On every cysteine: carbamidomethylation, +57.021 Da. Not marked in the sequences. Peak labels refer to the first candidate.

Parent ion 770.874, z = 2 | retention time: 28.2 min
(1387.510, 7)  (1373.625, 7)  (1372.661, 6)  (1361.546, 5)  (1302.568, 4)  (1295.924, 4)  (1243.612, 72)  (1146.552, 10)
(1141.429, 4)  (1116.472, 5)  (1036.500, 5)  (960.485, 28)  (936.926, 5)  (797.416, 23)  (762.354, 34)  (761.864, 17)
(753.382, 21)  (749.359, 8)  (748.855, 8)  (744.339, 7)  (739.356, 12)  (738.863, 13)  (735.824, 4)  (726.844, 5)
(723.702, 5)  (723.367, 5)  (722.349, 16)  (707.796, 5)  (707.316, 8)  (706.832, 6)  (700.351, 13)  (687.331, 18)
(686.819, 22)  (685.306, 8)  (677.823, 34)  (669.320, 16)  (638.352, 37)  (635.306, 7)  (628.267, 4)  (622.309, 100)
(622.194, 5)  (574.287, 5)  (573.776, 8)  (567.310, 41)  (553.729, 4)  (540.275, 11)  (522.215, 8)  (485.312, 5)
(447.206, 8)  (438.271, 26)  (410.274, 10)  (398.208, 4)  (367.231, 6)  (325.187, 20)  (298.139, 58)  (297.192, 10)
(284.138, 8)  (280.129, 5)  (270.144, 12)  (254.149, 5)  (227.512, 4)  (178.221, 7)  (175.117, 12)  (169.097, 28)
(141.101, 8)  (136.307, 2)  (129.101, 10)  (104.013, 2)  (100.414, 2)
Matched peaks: y_1 +R 175.117; y_4 +TTY 540.275; y_5 +E 669.320; y_6 +K 797.416; y_7 +Y 960.485; y_8 +W 1146.552; y_8(2+) 573.776; y_9 +P 1243.612; y_9(2+) 622.309; y_10 +E 1372.661; y_10(2+) 686.819; y_11(2+) +A 722.349; b_2 +PA 169.097; b_3 +E 298.139; b_6 +PWY 744.339; y_10-18(2+) 677.823; b_3-18 280.129; a_2 141.101; a_3 270.144; prec-18(2+) 761.864; prec-17(2+) 762.354; PW internal 284.138
Peptide: PAEPWYKETTYR
Estimated probability: 99%
Competing matches: none found
Modifications: none | Backbone bonds with an ion: 9 of 11

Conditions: Fragmentation was carried out by HCD. No biological sample was used; the peptides were synthesised.